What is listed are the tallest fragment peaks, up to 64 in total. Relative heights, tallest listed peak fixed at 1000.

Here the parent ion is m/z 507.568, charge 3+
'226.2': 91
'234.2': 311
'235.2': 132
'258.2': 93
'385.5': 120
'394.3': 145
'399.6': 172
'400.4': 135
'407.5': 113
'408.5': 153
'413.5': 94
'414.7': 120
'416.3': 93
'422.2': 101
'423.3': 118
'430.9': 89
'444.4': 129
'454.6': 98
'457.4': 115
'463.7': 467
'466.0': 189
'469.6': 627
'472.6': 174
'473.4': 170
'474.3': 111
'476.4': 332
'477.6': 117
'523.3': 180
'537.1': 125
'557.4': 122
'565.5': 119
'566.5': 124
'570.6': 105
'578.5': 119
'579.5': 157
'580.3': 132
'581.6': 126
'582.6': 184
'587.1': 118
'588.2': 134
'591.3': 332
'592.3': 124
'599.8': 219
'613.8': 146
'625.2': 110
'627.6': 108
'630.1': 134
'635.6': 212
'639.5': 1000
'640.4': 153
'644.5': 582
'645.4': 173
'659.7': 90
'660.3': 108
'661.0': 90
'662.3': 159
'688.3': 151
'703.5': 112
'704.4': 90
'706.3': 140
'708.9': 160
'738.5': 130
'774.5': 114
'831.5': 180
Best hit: DKDRNWDDIESK
Confidence: 0.99
Chemical formula: C63H97N19O25; Calculated mass: 1519.6903 Da; Share of listed intensity explained: 37%; Order not fixed by the main ion series: D3-W6, I9-E10, S11-K12
Identified fragments: 226.2 -> b2-H2O, 234.2 -> y2, 408.5 -> b6++, 466.0 -> b7++, 469.6 -> y11+++, 476.4 -> y4, 523.3 -> b8++, 591.3 -> y5, 592.3 -> y5 isotope, 639.5 -> y10++, 644.5 -> b10++, 703.5 -> y11++, 706.3 -> y6

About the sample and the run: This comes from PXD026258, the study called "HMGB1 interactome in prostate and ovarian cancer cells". The sample comes from Homo sapiens. The sample: strain: PC-3; material: cancer cells; treatment: anti-THOC5 immunoprecipitation. Proteolytic enzyme: trypsin. MS/MS on LTQ Orbitrap Velos, fragmentation by CID. Fragments were measured at unit resolution, so match them within 0.5 m/z.